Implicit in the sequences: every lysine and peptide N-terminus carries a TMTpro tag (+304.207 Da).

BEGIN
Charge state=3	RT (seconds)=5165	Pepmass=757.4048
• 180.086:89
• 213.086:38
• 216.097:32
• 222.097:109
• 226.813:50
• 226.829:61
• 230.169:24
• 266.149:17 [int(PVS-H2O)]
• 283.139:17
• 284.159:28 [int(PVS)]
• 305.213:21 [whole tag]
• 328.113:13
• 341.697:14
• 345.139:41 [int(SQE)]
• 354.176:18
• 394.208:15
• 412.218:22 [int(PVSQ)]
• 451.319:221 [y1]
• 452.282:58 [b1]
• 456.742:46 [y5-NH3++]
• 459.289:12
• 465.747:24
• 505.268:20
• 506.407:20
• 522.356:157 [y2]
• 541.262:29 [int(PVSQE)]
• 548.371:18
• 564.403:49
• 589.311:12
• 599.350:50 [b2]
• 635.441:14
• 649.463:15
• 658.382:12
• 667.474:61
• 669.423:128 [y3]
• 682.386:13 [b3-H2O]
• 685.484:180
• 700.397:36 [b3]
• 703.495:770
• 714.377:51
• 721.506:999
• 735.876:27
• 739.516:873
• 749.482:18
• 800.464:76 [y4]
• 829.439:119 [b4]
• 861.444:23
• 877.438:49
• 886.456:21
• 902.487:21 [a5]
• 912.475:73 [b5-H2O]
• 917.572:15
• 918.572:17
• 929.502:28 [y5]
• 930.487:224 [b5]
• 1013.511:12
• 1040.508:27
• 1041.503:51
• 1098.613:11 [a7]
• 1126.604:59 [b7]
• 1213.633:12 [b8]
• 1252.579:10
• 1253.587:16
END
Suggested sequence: FFTETPVSQEMFAK
Confidence: 99%
Modifications: only the fixed ones | Calculated mass: 2269.1950 Da | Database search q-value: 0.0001
Likely co-fragmented peptide: FFDYYPDVPANAIK (3+), giving y2 564.40, y3 635.44, b3 714.38, y4 749.48, b4 877.44, y6 917.57, b5 1040.51, b7 1252.58

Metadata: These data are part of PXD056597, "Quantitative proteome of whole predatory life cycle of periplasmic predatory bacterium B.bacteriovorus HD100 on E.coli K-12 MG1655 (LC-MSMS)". In terms of species, the sample is from Bdellovibrio bacteriovorus HD100. Sample conditions: strain: HD100 and K-12 MG1655; material: cell pellet; genotype: wild type; medium: Ca/HEPES buffer. The peptides result from digestion with trypsin. Mass spectrometer: Orbitrap Fusion Lumos.